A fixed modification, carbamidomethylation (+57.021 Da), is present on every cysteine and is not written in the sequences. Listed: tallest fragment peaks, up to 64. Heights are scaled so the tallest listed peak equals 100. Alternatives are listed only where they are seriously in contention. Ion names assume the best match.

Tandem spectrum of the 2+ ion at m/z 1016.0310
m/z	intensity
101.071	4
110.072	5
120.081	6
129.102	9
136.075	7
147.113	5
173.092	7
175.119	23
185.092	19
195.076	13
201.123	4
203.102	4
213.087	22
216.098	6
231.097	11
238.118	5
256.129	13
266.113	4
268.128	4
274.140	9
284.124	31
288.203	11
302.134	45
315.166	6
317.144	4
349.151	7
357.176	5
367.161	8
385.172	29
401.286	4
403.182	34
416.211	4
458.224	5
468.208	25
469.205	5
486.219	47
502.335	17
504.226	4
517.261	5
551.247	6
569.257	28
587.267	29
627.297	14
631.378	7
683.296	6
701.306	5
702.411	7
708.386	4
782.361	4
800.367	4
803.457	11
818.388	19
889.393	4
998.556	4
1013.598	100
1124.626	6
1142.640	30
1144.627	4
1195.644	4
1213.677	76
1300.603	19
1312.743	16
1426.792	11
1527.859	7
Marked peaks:
1013.598 → y9
1213.677 → y11
486.219 → b5-H2O
302.134 → b3
403.182 → b4
284.124 → b3-H2O
1142.640 → y10
385.172 → b4-H2O
587.267 → b6-H2O
175.119 → y1
213.087 → b2-H2O
818.388 → b8
502.335 → y4
1312.743 → y12
1426.792 → y13
288.203 → y2
803.457 → y7
231.097 → b2
274.140 → a3
173.092 → int. TA
702.411 → y6
631.378 → y5
1124.626 → y10-H2O
315.166 → int. TNV
216.098 → int. TN
701.306 → b7-H2O
203.102 → a2
416.211 → int. TTNV
317.144 → int. TTN
504.226 → b5
401.286 → y3
Putative peptide: [Acetyl]-STATTTNVAEPITAETILR, probability 99%
Chemical formula: C86H147N23O33
Monoisotopic mass: 2030.0532 Da
Mass error: -2.8 ppm
From protein: isopentenyl-diphosphate Delta-isomerase (NCU07719, Q7S8S0)
Residues: 2-20
Order not shown by the fragments: S1-T2, P11-I12

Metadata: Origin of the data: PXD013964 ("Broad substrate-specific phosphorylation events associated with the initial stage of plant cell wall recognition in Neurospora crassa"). The sample was prepared from Neurospora crassa. The digest was prepared with trypsin. Measurements were performed with Q Exactive as the instrument.